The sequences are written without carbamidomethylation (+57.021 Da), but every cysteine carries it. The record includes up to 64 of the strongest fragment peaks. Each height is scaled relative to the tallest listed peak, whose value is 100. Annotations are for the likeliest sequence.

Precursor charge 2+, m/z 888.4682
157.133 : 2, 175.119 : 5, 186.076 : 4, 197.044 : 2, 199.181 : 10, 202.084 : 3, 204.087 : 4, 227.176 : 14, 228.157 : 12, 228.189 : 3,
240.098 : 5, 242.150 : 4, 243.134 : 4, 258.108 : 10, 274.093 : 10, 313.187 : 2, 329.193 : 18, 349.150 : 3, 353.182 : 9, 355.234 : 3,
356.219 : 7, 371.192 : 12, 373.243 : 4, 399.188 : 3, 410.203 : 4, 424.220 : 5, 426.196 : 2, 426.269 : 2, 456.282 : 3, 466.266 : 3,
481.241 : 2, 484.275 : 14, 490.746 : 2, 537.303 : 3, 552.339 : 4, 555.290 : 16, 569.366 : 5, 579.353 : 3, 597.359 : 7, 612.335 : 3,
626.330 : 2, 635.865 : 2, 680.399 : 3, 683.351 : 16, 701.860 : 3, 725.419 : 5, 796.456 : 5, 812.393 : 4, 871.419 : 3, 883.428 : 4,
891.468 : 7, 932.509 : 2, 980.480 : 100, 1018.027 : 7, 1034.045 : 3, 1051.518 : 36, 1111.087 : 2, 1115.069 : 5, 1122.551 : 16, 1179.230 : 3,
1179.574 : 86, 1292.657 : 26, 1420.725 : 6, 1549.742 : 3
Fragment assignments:
mz,ion
175.119,y(1)
329.193,y(3)
555.290,y(5)
626.330,y(6)
683.351,y(7)
812.393,y(8)
883.428,y(9)
980.480,y(10)
490.746,y(10)++
1051.518,y(11)
1122.551,y(12)
1179.574,y(13)
1292.657,y(14)
1420.725,y(15)
227.176,b(2)
356.219,b(3)
484.275,b(4)
597.359,b(5)
725.419,b(7)
796.456,b(8)
701.860,y(15)-H2O++
466.266,b(4)-H2O
579.353,b(5)-H2O
199.181,a(2)
456.282,a(4)
569.366,a(5)
240.098,int(EQ-H2O)
242.150,int(QL)
243.134,int(LE)
258.108,int(EQ)
313.187,int(LGAA)
353.182,int(LEQ-H2O)
371.192,int(LEQ)
426.196,int(PAEGA)
Ranked matches:
1. LLEQLGAAPAEGAPEPGR (99%)
Modified residues: none; Chemical formula: C77H126N22O26; Bonds covered: 14 of 17; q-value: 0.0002; From protein: Solute carrier family 39 member 8 (SLC39A8, F6RL66); Residues: 51-68; Species: Equus caballus; Measured neutral mass: 1774.922 Da

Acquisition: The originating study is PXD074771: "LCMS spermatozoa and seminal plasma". The material is from Equus caballus. The sample: material: spermatozoa (semen pellet). Digestion enzyme: trypsin. Peptides were fragmented with HCD and the spectra were recorded on Q Exactive HF.